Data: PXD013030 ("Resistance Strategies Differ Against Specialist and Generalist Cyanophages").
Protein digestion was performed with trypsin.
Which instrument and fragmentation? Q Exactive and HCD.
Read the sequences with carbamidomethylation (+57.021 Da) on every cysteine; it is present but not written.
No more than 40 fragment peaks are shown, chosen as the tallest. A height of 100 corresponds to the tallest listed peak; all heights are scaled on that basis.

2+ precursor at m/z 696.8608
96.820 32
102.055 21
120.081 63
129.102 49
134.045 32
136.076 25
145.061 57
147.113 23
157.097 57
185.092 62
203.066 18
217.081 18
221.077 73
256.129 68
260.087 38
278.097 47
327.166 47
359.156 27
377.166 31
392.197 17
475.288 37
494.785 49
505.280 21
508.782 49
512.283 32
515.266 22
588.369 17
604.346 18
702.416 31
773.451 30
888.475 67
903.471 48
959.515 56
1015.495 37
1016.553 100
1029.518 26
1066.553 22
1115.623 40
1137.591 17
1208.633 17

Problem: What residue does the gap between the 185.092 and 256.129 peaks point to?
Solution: Measured gap 71.037 versus residue mass 71.037: a match to alanine (A).

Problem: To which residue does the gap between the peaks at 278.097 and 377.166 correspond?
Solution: The step is 99.069; valine (V) has residue mass 99.068 and matches it.

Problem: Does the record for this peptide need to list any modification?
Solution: None.

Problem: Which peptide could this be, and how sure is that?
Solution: SPAAGKPFFLVGSD 99%

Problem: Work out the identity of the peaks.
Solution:
m/z 120.081: imm(F)
m/z 134.045: y1
m/z 145.061: int GS
m/z 157.097: a2
m/z 185.092: b2
m/z 203.066: y2-H2O
m/z 221.077: y2
m/z 256.129: b3
m/z 260.087: y3-H2O
m/z 278.097: y3
m/z 327.166: b4
m/z 359.156: y4-H2O
m/z 377.166: y4
m/z 392.197: int PFF
m/z 505.280: int PFFL
m/z 508.782: b10++
m/z 512.283: b6
m/z 604.346: int PFFLV
m/z 903.471: b9
m/z 1016.553: b10
m/z 1066.553: y10
m/z 1115.623: b11
m/z 1137.591: y11
m/z 1208.633: y12

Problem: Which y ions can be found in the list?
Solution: y1, y2, y3, y4, y10, y11 and y12.

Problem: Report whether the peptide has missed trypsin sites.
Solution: No missed sites.